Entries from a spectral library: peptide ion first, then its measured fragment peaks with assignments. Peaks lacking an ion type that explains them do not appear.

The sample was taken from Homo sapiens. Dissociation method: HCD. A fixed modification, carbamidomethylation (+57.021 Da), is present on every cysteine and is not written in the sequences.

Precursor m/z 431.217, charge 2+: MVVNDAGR
730.3856: 18 "y7"
631.3169: 100 "y6"
614.2921: 4 "y6-NH3"
532.2483: 36 "y5"
515.2225: 5 "y5-NH3"
418.2049: 8 "y4"
330.1852: 1 "b3"
329.1465: 2 "VND internal"
316.1617: 1 "y6^2+"
303.1780: 23 "y3"
286.1508: 1 "y3-NH3"
232.1409: 2 "y2"
231.1167: 25 "b2"
230.0774: 1 "ND internal"
214.1193: 1 "VN internal"
203.1217: 73 "a2"
199.1445: 1 "VV internal"
175.1192: 3 "y1"
171.1496: 3 "VV-CO internal"
Probability: 99%

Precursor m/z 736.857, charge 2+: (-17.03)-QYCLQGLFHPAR
925.4987: 52 "y8"
908.4663: 17 "y8-NH3"
797.4406: 100 "y7"
780.4075: 5 "y7-NH3"
740.4226: 18 "y6"
733.2925: 40 "b6"
627.3342: 31 "y5"
548.2146: 17 "b4"
480.2676: 38 "y4"
454.7388: 9 "y8-NH3^2+"
435.1323: 99 "b3"
343.2080: 79 "y3"
326.1811: 9 "y3-NH3"
299.1697: 8 "LQG internal"
175.1187: 20 "y1"
169.0968: 8 "PA internal"
Probability: 99%

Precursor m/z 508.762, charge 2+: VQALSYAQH
900.4191: 16 "y8-NH3"
789.3873: 84 "y7"
771.3755: 6 "y7-H2O"
718.3506: 29 "y6"
605.2668: 50 "y5"
587.2587: 5 "y5-H2O"
518.2352: 24 "y4"
450.2234: 22 "y8-H2O^2+"
435.2236: 7 "ALSY internal"
363.1663: 5 "YAQ internal"
355.1713: 31 "y3"
338.1443: 4 "y3-NH3"
322.1388: 8 "SYA internal"
313.1864: 5 "QAL internal"
299.1710: 43 "b3"
284.1350: 19 "y2"
282.1442: 5 "b3-NH3"
272.1592: 5 "ALS internal"
267.1078: 26 "y2-NH3"
266.1244: 15 "y2-H2O"
254.1488: 4 "ALS-H2O internal"
251.1024: 10 "SY internal"
235.1071: 4 "YA internal"
228.1340: 100 "b2"
223.1071: 6 "SY-CO internal"
211.1075: 42 "b2-NH3"
201.1231: 5 "LS internal"
200.1393: 7 "a2"
200.1028: 10 "QA internal"
185.1284: 4 "AL internal"
173.1284: 9 "LS-CO internal"
172.1079: 4 "QA-CO internal"
157.1332: 4 "AL-CO internal"
156.0766: 59 "y1"
136.0756: 7 "imm. Y"
110.0715: 19 "imm. H"
Probability: 99%